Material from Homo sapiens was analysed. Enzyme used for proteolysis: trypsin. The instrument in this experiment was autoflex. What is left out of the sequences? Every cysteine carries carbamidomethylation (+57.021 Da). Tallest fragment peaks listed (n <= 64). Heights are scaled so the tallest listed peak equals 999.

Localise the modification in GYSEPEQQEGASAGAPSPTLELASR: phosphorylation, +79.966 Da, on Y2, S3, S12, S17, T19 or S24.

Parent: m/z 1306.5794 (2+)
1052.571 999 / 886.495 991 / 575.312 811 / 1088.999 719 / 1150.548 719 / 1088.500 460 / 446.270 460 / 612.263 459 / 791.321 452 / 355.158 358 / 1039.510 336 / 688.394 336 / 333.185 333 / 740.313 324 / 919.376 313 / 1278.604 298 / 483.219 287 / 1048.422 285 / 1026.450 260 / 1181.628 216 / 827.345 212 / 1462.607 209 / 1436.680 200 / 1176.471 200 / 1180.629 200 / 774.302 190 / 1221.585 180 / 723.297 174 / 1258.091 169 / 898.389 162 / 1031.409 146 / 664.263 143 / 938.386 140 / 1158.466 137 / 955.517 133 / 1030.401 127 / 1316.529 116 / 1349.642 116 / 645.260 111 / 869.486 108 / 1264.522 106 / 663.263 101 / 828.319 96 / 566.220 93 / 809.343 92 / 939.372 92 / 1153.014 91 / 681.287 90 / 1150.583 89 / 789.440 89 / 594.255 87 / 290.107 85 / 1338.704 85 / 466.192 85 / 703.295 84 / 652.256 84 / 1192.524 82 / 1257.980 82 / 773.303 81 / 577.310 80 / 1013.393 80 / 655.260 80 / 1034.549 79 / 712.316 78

Supporting ion data: y7 at 789.440 and y8 at 886.495. Fit: S17, not T19. With the modification on S17 there is a fit to y10 at 1150.548, y12 at 1278.604 and b15 at 1462.607; with it on S12 there is not. When tested against y4 at 446.270, y5 at 575.312 and y8 at 886.495, the placement at S17 holds and the placement at S24 does not. GYSEPEQQEGASAGAPS(ph)PTLELASR, modified at S17.

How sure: firm
Fragment annotation: 333.19 y3; 355.16 int PEQ; 446.27 y4; 483.22 int PEQQ; 575.31 y5; 612.26 int PEQQE; 645.26 b6-H2O; 663.26 b6; 688.39 y6; 773.30 b7-H2O; 774.30 b7-NH3; 789.44 y7; 791.32 b7; 869.49 y8-NH3; 886.50 y8; 919.38 b8; 955.52 y9-H3PO4; 1030.40 b9-H2O; 1031.41 b9-NH3; 1039.51 y21-H3PO4^2+; 1048.42 b9; 1052.57 y10-H3PO4; 1088.50 y21^2+; 1089.00 y21^2+ M+1; 1150.55 y10; 1153.01 y22^2+; 1158.47 b11-H2O; 1176.47 b11; 1180.63 y12-H3PO4; 1181.63 y12-H3PO4 M+1; 1221.59 y11; 1278.60 y12; 1316.53 b13-H2O; 1338.70 y14-H3PO4; 1349.64 y13; 1436.68 y14; 1462.61 b15